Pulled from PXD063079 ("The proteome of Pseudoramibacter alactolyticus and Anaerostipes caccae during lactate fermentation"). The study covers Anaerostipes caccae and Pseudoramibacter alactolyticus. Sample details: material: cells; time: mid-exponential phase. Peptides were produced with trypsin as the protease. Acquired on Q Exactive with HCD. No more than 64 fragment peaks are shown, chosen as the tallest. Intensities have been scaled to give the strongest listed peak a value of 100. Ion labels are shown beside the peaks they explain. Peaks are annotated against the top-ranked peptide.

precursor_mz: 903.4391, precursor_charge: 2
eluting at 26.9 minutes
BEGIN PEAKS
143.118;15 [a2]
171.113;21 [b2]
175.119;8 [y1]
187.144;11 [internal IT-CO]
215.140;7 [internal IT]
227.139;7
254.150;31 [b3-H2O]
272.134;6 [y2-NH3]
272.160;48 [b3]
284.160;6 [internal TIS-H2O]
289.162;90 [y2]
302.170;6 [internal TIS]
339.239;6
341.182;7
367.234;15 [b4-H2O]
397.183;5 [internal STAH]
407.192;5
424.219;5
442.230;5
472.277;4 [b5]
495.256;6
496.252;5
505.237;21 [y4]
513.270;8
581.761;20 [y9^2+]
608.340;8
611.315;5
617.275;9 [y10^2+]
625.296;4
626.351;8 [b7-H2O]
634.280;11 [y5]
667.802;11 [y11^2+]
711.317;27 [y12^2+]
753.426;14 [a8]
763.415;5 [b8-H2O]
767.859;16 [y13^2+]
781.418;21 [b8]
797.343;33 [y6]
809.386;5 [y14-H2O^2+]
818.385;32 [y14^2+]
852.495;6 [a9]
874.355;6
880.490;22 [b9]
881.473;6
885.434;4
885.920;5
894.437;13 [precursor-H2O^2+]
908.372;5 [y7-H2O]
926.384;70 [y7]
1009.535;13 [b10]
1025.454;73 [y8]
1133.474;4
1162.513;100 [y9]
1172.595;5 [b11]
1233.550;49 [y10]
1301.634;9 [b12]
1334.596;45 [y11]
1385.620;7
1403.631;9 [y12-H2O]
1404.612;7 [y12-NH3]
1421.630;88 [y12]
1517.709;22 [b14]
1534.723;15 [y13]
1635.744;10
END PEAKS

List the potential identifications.
1. GITISTAHVEYETDNR: very high, 99%

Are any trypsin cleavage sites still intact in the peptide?
None were missed.

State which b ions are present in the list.
b2, b3, b5, b8, b9, b10, b11, b12 and b14.

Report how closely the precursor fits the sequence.
Error in ppm: +2.5 (calculated m/z 903.4369).